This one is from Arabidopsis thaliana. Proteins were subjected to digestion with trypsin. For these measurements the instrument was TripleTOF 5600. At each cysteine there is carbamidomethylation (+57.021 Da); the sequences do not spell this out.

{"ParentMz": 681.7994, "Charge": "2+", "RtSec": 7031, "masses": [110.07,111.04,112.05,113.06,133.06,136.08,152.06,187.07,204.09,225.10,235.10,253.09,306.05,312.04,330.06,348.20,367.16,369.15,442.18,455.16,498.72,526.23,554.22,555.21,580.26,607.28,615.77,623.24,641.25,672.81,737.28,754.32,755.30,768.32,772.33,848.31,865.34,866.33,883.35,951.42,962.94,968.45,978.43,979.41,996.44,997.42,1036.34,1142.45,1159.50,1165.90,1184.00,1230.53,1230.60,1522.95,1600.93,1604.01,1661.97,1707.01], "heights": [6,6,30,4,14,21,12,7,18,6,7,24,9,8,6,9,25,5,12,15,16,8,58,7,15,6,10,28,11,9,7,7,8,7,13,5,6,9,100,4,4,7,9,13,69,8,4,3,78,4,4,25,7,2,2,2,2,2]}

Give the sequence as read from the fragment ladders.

The neutral mass calculated from the precursor m/z 681.7994 and charge 2+ is 1361.584 Da.

Reading from the N-terminal end, the b series starts at a proton (1.007):
b2 253.09: +252.08 = a gap that may be D + H (this step gives no order)
b4 455.16: +202.07 = a gap that may be A + M, or D + S (this step gives no order)
b5 554.22: +99.06 = V
b6 641.25: +87.03 = S
b7 755.30: +114.05 = N
b8 883.35: +128.05 = Q
b9 996.44: +113.09 = L/I
b10 1159.50: +163.06 = Y
b11 1230.53: +71.03 = A
The whole peptide (MH+ - H2O) lies 114.05 above the last b ion, matching N

Putting the steps together: [gap 252.08][gap 202.07]VSNQLYAN. This is not a full sequence. I and L are not distinguished.

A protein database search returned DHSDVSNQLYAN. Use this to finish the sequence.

Gap 252.08 -> DH (252.086)
Gap 202.07 -> SD (202.059)
Calculated mass 1361.585 Da; observed 1361.584 Da.

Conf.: almost certain
Fragment annotation:
| m/z | ion |
|---|---|
| 883.35 | b8 |
| 1159.50 | b10 |
| 996.44 | b9 |
| 554.22 | b5 |
| 623.24 | b6-18 |
| 367.16 | y3 |
| 1230.53 | b11 |
| 253.09 | b2 |
| 136.08 | Y immonium |
| 498.72 | b9^2 |
| 455.16 | b4 |
| 580.26 | b10^2 |
| 133.06 | y1 |
| 979.41 | b9-17 |
| 442.18 | b8^2 |
| 641.25 | b6 |
| 615.77 | b11^2 |
| 866.33 | b8-17 |
| 672.81 | precursor-18^2 |
| 978.43 | b9-18 |
| 755.30 | b7 |
| 737.28 | b7-18 |
| 968.45 | a9 |
| 865.34 | b8-18 |
| 110.07 | H immonium |
| 225.10 | a2 |
| 369.15 | b7-18^2 |